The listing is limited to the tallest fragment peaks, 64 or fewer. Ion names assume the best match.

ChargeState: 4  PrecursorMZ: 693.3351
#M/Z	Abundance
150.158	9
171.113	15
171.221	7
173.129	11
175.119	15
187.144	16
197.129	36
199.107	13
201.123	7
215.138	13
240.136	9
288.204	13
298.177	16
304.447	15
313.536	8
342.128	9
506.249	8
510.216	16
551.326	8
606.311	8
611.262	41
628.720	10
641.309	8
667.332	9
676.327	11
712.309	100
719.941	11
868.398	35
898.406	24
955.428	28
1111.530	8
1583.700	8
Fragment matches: 175.119 [y1], 288.204 [y2], 510.216 [y3], 611.262 [y4], 712.309 [y5], 868.398 [y7], 955.428 [y8], 641.309 [y17+++], 215.138 [b2], 197.129 [b2-H2O], 298.177 [b3-H2O], 187.144 [a2], 171.113 [internal TP-CO], 173.129 [internal VT-CO], 199.107 [internal TP], 201.123 [internal VT]
Leading candidate: LTTPTYGDLNHLVSATMSGVTTC[+119.0041]LR
Estimated probability: 40%
Next best: none of these [60%]
Precursor neutral mass: 2769.311 Da

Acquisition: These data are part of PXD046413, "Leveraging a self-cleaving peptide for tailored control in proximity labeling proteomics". Origin (species): Homo sapiens. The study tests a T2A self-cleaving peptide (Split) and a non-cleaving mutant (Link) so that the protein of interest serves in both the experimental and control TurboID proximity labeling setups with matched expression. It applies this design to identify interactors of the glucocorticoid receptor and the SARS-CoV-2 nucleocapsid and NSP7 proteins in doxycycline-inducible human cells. Sample details: material: cells; extract: streptavidin pull-down of biotinylated proteins. The enzyme used for digestion was trypsin. The mass spectrometer was Q Exactive HF. Charge deconvolution was applied to those fragments whose charge was readable.